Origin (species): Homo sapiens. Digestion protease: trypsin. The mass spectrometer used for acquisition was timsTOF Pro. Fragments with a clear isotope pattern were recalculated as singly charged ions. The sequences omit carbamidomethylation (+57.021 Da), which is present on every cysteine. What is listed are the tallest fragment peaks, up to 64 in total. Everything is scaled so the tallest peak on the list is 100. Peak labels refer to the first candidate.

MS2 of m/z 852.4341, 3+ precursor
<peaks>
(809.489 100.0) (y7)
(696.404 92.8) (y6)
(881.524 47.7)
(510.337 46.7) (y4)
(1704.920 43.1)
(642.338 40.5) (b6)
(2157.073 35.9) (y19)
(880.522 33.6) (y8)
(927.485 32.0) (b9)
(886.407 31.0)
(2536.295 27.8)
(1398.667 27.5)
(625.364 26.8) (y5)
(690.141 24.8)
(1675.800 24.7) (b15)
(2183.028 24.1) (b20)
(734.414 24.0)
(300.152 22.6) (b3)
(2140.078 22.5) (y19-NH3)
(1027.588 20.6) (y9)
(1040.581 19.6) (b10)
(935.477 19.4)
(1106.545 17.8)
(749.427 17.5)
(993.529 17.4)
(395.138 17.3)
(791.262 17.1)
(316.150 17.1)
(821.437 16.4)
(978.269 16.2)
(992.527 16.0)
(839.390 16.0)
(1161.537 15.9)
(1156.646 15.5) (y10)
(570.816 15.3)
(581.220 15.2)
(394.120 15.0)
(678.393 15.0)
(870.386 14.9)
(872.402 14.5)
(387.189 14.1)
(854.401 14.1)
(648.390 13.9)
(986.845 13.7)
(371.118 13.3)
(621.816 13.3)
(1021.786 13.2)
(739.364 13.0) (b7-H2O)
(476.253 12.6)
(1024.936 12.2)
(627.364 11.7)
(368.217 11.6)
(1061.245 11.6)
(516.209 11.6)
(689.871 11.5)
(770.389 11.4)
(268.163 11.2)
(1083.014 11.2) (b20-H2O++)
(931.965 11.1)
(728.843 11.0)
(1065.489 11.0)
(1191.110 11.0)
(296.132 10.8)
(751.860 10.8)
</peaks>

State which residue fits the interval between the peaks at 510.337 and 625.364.
The interval measures 115.027 and matches asparagine (N) with deamidation, residue mass 115.027.

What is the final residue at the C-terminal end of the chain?
That is lysine (K).

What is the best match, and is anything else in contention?
LADVDKDGLLDDEEFALAN[+0.9840]HLIK
Probability: 95%

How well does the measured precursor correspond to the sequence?
Calculated m/z 852.4340 implies an error of +0.1 ppm.

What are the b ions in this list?
b3, b6, b9, b10, b15 and b20.

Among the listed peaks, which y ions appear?
y4, y5, y6, y7, y8, y9, y10 and y19.